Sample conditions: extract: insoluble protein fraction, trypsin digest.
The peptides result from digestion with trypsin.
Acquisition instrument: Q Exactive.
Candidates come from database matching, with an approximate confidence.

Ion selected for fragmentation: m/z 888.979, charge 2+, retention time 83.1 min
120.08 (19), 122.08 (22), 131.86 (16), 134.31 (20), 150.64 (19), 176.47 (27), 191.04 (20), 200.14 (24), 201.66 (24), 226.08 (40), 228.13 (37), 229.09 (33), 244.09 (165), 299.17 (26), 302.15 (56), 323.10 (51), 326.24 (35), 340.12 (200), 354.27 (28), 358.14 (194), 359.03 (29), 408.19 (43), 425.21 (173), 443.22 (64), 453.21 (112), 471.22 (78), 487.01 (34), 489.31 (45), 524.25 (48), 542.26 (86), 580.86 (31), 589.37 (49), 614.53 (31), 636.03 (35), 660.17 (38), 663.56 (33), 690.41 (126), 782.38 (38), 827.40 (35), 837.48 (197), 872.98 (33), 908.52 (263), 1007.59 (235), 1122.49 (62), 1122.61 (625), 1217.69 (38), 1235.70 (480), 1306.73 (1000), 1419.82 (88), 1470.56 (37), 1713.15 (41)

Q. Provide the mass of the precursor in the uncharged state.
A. 1775.943 Da, the result of (m/z minus 1.00728) times 2.

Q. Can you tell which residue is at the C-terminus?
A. R, arginine.

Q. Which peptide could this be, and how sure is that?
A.
1. ENNIAIDVAFTSLLTR (confidence 99%)

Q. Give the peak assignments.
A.
1306.73  y12
1122.61  y10
1235.70  y11
908.52  y8
1007.59  y9
340.12  b3-H2O
837.48  y7
358.14  b3
244.09  b2
690.41  y6
453.21  b4-H2O
1419.82  y13
542.26  b5
471.22  b4
443.22  a4
589.37  y5
524.25  b5-H2O
226.08  b2-H2O
1217.69  y11-H2O
228.13  int NI
229.09  int NN
299.17  int NIA
200.14  int NI-CO
120.08  immonium F

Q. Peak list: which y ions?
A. y5, y6, y7, y8, y9, y10, y11, y12 and y13.

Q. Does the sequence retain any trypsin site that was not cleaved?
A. Zero missed sites.

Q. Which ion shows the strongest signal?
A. m/z: 1306.73 | Ion: y12 | Description: the last 12 residues (AIDVAFTSLLTR), charge 1+